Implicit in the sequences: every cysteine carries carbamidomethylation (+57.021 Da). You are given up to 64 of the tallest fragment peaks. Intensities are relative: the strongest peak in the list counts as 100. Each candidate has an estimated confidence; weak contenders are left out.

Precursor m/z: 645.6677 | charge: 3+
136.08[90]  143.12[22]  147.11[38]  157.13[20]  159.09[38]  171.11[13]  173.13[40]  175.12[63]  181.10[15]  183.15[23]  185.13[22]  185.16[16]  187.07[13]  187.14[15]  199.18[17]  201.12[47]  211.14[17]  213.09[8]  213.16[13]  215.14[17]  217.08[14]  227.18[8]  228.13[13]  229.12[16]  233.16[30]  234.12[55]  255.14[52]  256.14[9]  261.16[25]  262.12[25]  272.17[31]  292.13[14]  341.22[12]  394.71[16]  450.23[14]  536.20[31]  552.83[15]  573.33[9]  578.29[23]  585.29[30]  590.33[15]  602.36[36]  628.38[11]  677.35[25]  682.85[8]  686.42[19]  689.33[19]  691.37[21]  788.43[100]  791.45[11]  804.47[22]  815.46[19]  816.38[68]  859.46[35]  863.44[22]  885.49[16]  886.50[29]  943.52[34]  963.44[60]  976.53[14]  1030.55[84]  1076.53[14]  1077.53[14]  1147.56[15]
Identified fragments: 175.12 (y1 +R); 450.23 (y4 +TSS); 578.29 (y5 +Q); 691.37 (y6 +L); 788.43 (y7 +P); 394.71 (y7 2+); 859.46 (y8 +A); 816.38 (b7); 963.44 (b8 +F); 1076.53 (b9 +L); 1147.56 (b10 +A); 1077.53 (b9 13C)
Best hit: RSQEVTDFLAPLQTSSR
Confidence: very high, 99%
Other contenders: none in contention
PTMs: none
Formula: C82H135N25O29
Monoisotopic mass: 1933.9858 Da
Intensity explained: 26%
Protein: Protein piccolo (Pclo, Q9QYX7)
Precursor neutral mass: 1933.981 Da
Order not shown by the fragments: R1-D7, T14-S16

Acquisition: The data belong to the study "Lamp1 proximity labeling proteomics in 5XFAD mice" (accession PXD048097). This one is from Mus musculus. Protease for the digest: trypsin. MS2 spectra: HCD, acquired on Q Exactive.